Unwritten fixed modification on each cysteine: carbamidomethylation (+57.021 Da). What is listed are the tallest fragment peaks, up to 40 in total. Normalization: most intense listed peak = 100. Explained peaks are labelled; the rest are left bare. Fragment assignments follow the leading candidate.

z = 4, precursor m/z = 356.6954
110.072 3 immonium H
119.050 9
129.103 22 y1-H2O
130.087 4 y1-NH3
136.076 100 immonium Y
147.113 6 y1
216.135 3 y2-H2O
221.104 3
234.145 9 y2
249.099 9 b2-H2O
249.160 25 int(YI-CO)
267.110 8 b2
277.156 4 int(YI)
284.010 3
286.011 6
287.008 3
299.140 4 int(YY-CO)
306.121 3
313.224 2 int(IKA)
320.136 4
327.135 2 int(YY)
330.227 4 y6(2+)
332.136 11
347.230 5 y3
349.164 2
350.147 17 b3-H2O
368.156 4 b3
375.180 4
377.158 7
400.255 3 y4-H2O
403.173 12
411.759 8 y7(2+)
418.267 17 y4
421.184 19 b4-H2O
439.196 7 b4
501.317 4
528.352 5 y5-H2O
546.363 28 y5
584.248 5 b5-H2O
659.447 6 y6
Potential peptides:
  EHTAYYIKALSK: secure
PTMs: none; Calculated monoisotopic mass: 1422.7507 Da; Precursor error: +1.2 ppm; Species: Homo sapiens; Residues whose order the peaks leave open: E1-H2

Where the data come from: The sample is from Homo sapiens. Proteins were subjected to digestion with trypsin. The peptide ions were fragmented by HCD.